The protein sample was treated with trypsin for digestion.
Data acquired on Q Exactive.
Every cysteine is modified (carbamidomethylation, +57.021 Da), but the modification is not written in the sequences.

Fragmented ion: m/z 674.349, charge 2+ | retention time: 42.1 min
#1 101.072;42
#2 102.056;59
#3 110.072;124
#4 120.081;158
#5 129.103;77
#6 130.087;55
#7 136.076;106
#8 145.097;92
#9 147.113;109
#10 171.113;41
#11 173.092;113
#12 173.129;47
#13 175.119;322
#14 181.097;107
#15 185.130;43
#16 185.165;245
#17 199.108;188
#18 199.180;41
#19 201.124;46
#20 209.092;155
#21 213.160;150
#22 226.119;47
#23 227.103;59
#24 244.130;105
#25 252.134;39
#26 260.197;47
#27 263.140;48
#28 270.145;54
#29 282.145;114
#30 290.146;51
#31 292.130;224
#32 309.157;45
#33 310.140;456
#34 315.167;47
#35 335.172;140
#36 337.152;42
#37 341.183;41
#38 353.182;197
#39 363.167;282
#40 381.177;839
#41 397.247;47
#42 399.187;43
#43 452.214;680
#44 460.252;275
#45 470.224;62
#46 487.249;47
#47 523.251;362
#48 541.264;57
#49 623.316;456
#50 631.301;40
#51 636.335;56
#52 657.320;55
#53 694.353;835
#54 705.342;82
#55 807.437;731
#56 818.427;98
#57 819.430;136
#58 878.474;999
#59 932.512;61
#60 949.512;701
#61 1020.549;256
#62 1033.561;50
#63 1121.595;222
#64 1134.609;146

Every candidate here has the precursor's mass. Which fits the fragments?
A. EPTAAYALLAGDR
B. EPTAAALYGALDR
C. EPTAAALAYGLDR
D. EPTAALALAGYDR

EPTAAALAYGLDR, choice C.

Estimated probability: 99%
Assignments: a1 = 102.056 | imm. Y = 136.076 | internal-TA-CO = 145.097 | internal-GL = 171.113 | internal-TA = 173.092 | y1 = 175.119 | internal-AL = 185.130 | a2 = 199.108 | b2-H2O = 209.092 | internal-TAA-H2O = 226.119 | b2 = 227.103 | internal-TAA = 244.130 | internal-PTA-H2O = 252.134 | internal-PTA = 270.145 | y2 = 290.146 | internal-AYG = 292.130 | b3-H2O = 310.140 | internal-TAAA = 315.167 | internal-PTAA = 341.183 | b4-H2O = 381.177 | b4 = 399.187 | b5-H2O = 452.214 | y4 = 460.252 | b5 = 470.224 | b6-H2O = 523.251 | b6 = 541.264 | y5 = 623.316 | b7-H2O = 636.335 | y6 = 694.353 | y7 = 807.437 | y8 = 878.474 | y9 = 949.512 | y10 = 1020.549 | y11 = 1121.595